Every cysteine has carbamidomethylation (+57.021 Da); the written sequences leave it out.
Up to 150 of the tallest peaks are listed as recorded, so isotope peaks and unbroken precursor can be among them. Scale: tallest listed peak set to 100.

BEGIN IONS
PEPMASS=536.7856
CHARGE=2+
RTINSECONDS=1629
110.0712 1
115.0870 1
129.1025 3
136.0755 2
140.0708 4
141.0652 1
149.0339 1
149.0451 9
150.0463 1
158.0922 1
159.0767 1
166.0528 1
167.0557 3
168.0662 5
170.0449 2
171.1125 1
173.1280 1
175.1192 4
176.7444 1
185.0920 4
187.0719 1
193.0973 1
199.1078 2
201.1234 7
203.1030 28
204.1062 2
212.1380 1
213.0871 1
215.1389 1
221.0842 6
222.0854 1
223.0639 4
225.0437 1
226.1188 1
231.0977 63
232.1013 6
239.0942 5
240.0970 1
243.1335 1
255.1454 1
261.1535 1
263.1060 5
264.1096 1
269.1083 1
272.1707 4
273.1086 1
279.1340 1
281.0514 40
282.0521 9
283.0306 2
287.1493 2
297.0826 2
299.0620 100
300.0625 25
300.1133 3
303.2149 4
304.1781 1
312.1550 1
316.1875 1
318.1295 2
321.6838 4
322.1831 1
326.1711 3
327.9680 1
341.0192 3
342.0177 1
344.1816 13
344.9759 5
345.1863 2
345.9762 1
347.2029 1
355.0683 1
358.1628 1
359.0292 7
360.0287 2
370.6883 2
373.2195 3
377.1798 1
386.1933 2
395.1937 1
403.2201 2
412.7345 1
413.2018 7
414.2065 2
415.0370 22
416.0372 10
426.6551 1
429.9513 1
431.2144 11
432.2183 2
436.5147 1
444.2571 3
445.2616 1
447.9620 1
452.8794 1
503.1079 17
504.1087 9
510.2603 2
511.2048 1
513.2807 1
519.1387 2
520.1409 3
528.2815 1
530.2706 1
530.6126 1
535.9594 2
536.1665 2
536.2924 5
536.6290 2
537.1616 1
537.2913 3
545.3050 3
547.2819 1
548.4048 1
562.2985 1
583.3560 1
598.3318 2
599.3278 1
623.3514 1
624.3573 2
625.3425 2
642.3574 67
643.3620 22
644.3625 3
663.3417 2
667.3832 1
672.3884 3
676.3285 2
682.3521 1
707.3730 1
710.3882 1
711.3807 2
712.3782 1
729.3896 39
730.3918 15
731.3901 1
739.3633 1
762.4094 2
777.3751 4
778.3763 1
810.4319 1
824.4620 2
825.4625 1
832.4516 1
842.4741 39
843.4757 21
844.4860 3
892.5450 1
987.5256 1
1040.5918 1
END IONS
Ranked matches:
1. TELSPTATPR, 99%
Modified residues: none | Theoretical neutral mass: 1071.5560 Da | Error: +0.6 ppm | Intensity explained: 51% | Source protein: NFATC2-interacting protein (NFATC2IP, Q8NCF5) | Position in protein: 311-320 | Organism: Homo sapiens | Observed mass: 1071.557 Da | Order taken from the database: T1-E2
Peak annotations:
| m/z | ion |
|---|---|
| 158.0922 | y1-NH3 |
| 171.1125 | int(PT-CO) |
| 173.1280 | int(LS-CO) |
| 175.1192 | y1 |
| 185.0920 | int(SP) |
| 199.1078 | int(PT) |
| 201.1234 | int(LS) |
| 203.1030 | a2 |
| 204.1062 | a2 isotope |
| 213.0871 | b2-H2O |
| 215.1389 | int(EL-CO) |
| 231.0977 | b2 |
| 232.1013 | b2 isotope |
| 243.1335 | int(EL) |
| 255.1454 | y2-NH3 |
| 272.1707 | y2 |
| 316.1875 | a3 |
| 321.6838 | y6²⁺ |
| 322.1831 | y6²⁺ isotope |
| 326.1711 | b3-H2O |
| 344.1816 | b3 |
| 345.1863 | b3 isotope |
| 373.2195 | y3 |
| 403.2201 | a4 |
| 412.7345 | y8-H2O²⁺ |
| 413.2018 | b4-H2O |
| 414.2065 | b4-H2O isotope |
| 431.2144 | b4 |
| 432.2183 | b4 isotope |
| 444.2571 | y4 |
| 445.2616 | y4 isotope |
| 510.2603 | b5-H2O |
| 545.3050 | y5 |
| 642.3574 | y6 |
| 643.3620 | y6 isotope |
| 644.3625 | y6 2nd isotope |
| 711.3807 | y7-H2O |
| 712.3782 | y7-H2O isotope |
| 729.3896 | y7 |
| 730.3918 | y7 isotope |
| 731.3901 | y7 2nd isotope |
| 824.4620 | y8-H2O |
| 825.4625 | y8-H2O isotope |
| 842.4741 | y8 |
| 843.4757 | y8 isotope |
| 844.4860 | y8 2nd isotope |

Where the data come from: The sample was obtained from Homo sapiens. The fragmentation method was HCD.